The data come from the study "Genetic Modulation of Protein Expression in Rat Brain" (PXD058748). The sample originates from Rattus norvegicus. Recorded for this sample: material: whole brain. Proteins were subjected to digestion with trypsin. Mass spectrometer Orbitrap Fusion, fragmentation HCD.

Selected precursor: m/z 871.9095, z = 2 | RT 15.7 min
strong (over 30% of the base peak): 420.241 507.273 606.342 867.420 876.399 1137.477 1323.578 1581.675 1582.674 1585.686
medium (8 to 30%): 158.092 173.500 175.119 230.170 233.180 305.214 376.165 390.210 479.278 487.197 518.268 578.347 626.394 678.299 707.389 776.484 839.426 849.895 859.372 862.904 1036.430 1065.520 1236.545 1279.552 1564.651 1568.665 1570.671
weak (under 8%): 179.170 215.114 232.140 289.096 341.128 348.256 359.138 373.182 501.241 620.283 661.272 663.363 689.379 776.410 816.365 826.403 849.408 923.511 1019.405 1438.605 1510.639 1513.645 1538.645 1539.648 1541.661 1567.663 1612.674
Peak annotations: 175.119 = y1 +R, 232.140 = y2 +G, 390.210 = y4 +GT, 518.268 = y5 +Q, 678.299 = y6 +C(cam), 876.399 = y8 +PT, 1036.430 = y9 +C(cam), 1137.477 = y10 +T, 1236.545 = y11 +V, 1323.578 = y12 +S, 420.241 = b1 +(tmtpro)-D, 507.273 = b2 +S, 606.342 = b3 +V, 707.389 = b4 +T, 867.420 = b5 +C(cam), 1065.520 = b7 +PT, 158.092 = y1-NH3, 215.114 = y2-NH3, 373.182 = y4-NH3, 501.241 = y5-NH3, 661.272 = y6-NH3, 859.372 = y8-NH3, 1019.405 = y9-NH3, 689.379 = b4-H2O, 849.408 = b5-H2O, 479.278 = a2, 578.347 = a3, 839.426 = a5, 862.904 = precursor-H2O++, 289.096 = internal-C(cam)Q, 341.128 = internal-TC(cam)P-H2O, 359.138 = internal-TC(cam)P, 487.197 = internal-PTC(cam)Q, 305.214 = whole tag
Top hit: (tmtpro)-DSVTC(cam)PTC(cam)QGTGR (prob. 0.99)
Mass error: -0.2 ppm | Intensity explained: 60% | Backbone bonds with an ion: 10 of 12 | Protein match: Transmembrane protein 106B (Tmem106b, Q6AYA5) | Species: Rattus norvegicus | Observed mass: 1741.804 Da | Order not fixed by the main ion series: P6-T7, G10-T11